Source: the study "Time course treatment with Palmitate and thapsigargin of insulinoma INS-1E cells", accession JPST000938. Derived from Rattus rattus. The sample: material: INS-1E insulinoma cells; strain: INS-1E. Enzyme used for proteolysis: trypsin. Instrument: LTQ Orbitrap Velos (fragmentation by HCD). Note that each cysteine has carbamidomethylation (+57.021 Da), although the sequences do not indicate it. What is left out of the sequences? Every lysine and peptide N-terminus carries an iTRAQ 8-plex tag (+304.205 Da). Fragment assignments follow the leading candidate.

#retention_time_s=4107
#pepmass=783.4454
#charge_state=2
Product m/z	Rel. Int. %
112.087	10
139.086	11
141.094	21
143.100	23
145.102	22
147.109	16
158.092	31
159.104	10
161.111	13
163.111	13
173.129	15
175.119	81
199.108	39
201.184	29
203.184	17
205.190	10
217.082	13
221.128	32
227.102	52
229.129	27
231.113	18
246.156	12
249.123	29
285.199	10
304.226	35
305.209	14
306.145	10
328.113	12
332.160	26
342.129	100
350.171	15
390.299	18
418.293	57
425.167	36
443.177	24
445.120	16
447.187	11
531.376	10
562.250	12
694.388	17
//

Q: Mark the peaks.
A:
imm(R-NH3)	112.087
y(1)-NH3	158.092
y(1)	175.119
y(2)-NH3	229.129
y(2)	246.156
cleaved tag	305.209
internal-TFT-H2O	332.160
internal-PED	342.129
internal-TFT	350.171
a(1)	390.299
b(1)	418.293
internal-PEDT	443.177
b(2)	531.376
y(6)	694.388

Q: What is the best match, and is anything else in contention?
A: LLPEDTFTVAR, confident

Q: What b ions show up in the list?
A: b1 and b2.

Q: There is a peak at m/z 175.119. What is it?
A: Assignment for m/z 175.119: y(1), i.e. the last residue (R), charge 1+.